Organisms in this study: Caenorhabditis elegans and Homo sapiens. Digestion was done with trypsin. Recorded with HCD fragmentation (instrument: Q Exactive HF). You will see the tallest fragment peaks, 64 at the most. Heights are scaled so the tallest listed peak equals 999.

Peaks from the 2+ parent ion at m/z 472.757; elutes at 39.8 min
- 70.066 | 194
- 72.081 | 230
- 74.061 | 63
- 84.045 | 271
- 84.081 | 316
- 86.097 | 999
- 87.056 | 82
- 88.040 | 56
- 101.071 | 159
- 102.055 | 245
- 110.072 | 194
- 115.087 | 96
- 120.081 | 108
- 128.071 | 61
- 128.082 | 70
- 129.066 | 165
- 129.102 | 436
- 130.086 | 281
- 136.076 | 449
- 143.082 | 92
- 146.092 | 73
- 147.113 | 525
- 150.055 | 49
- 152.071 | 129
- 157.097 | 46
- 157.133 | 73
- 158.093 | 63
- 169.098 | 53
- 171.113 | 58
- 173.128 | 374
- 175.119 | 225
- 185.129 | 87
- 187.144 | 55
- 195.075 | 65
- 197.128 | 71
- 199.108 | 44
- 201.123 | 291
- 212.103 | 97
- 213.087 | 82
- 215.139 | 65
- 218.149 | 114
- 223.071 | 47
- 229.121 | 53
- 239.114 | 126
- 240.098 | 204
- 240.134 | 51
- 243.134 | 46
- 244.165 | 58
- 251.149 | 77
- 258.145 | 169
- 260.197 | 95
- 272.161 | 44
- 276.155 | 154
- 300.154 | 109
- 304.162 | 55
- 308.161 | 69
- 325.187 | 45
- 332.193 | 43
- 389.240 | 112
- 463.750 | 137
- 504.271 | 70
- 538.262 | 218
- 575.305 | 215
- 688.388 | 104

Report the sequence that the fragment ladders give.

Since the precursor at m/z 472.757 has charge 2+, its neutral mass is 943.499 Da.

y fragments, read from the C-terminus, starting with one water and one proton (19.018):
y1 147.113: +128.095 = K
y2 276.155: +129.042 = E
y3 389.240: +113.085 = L/I
y4 504.271: +115.031 = D
y5 575.305: +71.034 = A
y6 688.388: +113.083 = L/I
Mass difference, last y ion to MH+: 256.12 = maybe Q + Q

What the steps support is [256.12 Da]LADLEK; they leave the rest open. L = Leu or Ile.

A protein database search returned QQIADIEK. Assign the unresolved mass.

256.12 Da is QQ, whose residues add up to 256.117.
Calculated mass 943.497 Da; observed 943.499 Da.

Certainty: almost certain, 99%
Fragment ions:
- 84.045: Imm-E-H2O
- 84.081: Imm-K-NH3
- 86.097: Imm-L/I
- 88.040: Imm-D
- 101.071: a1
- 102.055: Imm-E
- 129.102: y1-H2O
- 130.086: y1-NH3
- 147.113: y1
- 239.114: b2-H2O
- 240.098: b2-NH3
- 258.145: y2-H2O
- 276.155: y2
- 300.154: IAD internal
- 389.240: y3
- 463.750: p-H2O^2
- 504.271: y4
- 538.262: b5-H2O
- 575.305: y5
- 688.388: y6